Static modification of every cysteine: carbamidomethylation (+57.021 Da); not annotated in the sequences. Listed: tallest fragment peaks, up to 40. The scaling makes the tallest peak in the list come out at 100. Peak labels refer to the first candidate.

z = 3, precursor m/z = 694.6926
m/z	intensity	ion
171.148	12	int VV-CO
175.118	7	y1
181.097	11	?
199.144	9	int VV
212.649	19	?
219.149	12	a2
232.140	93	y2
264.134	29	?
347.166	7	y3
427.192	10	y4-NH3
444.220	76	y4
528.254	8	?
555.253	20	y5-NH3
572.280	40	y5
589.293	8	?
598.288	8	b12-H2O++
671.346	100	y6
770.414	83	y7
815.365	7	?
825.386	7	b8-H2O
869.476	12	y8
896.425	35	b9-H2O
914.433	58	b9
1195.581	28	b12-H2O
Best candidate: VFDGHSLSAPTTVVVQPDGR, probability 90%
Calculated mass: 2081.0542 Da; Share of listed intensity explained: 88%; From protein: Amidohydrolase (DC432_14890, A0A2T7VZK8); Protein positions: 19-38; Neutral mass: 2081.056 Da; Order not fixed by the main ion series: V1-A9, P10-T12

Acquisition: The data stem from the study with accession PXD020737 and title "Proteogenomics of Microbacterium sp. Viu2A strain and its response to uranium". Organism of origin: Microbacterium sp. Recorded for this sample: strain: Viu2A. Enzyme used for proteolysis: trypsin. The mass spectrometer used for acquisition was Q Exactive HF.